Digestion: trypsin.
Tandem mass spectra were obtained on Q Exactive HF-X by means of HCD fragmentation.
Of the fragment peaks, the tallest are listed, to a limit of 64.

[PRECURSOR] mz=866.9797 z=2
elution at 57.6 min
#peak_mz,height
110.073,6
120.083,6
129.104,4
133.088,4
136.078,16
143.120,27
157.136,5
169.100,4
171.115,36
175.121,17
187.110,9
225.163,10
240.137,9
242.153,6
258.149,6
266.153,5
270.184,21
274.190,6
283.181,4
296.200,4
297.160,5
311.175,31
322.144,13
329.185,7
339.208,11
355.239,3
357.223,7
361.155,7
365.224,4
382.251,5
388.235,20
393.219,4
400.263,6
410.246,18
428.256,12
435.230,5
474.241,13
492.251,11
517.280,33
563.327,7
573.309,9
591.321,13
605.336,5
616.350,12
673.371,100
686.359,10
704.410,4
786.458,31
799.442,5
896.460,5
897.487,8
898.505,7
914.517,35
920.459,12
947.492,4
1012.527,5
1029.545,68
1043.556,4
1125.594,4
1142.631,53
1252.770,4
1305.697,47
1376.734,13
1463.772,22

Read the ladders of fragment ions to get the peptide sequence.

For precursor m/z 866.9797 and charge 2+: neutral mass 1731.945 Da.

Reading the y ions from the C-terminus, with water plus a proton (19.018) as the start:
y1 175.121: +156.103 = R
y2 274.190: +99.069 = V
y3 388.235: +114.045 = N
y4 517.280: +129.045 = E
y5 616.350: +99.070 = V
y6 673.371: +57.021 = G
y7 786.458: +113.087 = L/I
y8 914.517: +128.059 = Q
y9 1029.545: +115.028 = D
y10 1142.631: +113.086 = L/I
y11 1305.697: +163.066 = Y
y12 1376.734: +71.037 = A
y13 1463.772: +87.038 = S
Step from the last y ion to MH+: 269.18 = a gap that fits L/I + R (order open)

The b-ion series, read from the N-terminus, with a start of 1.007 (one proton):
b2 171.115: +170.108 = a gap that fits A + V, or G + L/I (order open)
b3 270.184: +99.069 = V
b5 428.256: +158.072 = a gap that fits A + S, or G + T (order open)
b6 591.321: +163.065 = Y
b7 704.410: +113.089 = L/I
b9 947.492: +243.082 = a gap that fits D + Q, or E + N, or G + W (order open)

Sequence with mass gaps: [170.108 Da]VSAYLDQLGVENVR. Any L could be I.

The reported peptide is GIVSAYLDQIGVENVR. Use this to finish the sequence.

GI weighs 170.106, for the gap of 170.108.
Total: 1731.916 Da calculated, 1731.945 Da from the precursor.

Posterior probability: 0.99
Annotated peaks: 673.371 = y6, 1029.545 = y9, 1142.631 = y10, 1305.697 = y11, 171.115 = b2, 914.517 = y8, 517.280 = y4, 786.458 = y7, 143.120 = a2, 1463.772 = y13, 270.184 = b3, 388.235 = y3, 410.246 = b5-H2O, 175.121 = y1, 136.078 = Imm-Y, 322.144 = internal SAY, 591.321 = b6, 1376.734 = y12, 616.350 = y5, 428.256 = b5, 339.208 = b4-H2O, 240.137 = internal VSA-H2O, 187.110 = internal VS, 573.309 = b6-H2O, 897.487 = y8-NH3, 563.327 = a6, 400.263 = a5, 274.190 = y2, 242.153 = internal QI, 258.149 = internal VSA, 1012.527 = y9-NH3, 435.230 = internal SAYL, 704.410 = b7, 947.492 = b9, 169.100 = internal VS-H2O, 1043.556 = b10-NH3